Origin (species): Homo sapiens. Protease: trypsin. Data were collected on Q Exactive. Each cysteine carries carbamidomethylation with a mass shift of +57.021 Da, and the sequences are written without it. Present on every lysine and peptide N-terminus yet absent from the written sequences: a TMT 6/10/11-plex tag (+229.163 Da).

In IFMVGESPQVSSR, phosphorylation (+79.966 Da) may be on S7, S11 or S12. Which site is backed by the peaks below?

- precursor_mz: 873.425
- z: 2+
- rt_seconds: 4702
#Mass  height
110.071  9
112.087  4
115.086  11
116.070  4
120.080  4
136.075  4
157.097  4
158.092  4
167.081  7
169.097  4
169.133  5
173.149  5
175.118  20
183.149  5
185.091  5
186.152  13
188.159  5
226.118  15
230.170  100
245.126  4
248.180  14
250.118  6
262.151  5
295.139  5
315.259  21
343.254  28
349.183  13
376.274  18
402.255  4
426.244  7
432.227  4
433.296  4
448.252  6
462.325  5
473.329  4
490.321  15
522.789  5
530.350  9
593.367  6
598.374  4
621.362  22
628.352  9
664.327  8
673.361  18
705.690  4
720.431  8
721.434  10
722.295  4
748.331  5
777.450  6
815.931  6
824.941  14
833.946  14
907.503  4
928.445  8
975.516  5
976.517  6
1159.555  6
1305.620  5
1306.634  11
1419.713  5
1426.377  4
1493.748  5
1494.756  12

The peptide is IFMVGES[Phospho]PQVSSR; the site is S7. Putting the modification on S7 matches y3 at 349.183, y4 at 448.252 and y6 at 673.361; putting it on S11 does not. y3 at 349.183, y4 at 448.252 and y6 at 673.361 can be explained by S7 but not by S12.

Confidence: almost certain
Fragment assignments: 112.087 (imm(R-NH3)), 120.080 (imm(F)), 158.092 (y1-NH3), 175.118 (y1), 230.170 (tag ion), 245.126 (y2-NH3), 262.151 (y2), 315.259 (a1), 343.254 (b1), 349.183 (y3), 448.252 (y4), 462.325 (a2), 490.321 (b2), 593.367 (a3), 621.362 (b3), 673.361 (y6), 720.431 (b4), 777.450 (b5), 928.445 (y9-H3PO4), 975.516 (b7-H3PO4), 1305.620 (y12-H3PO4)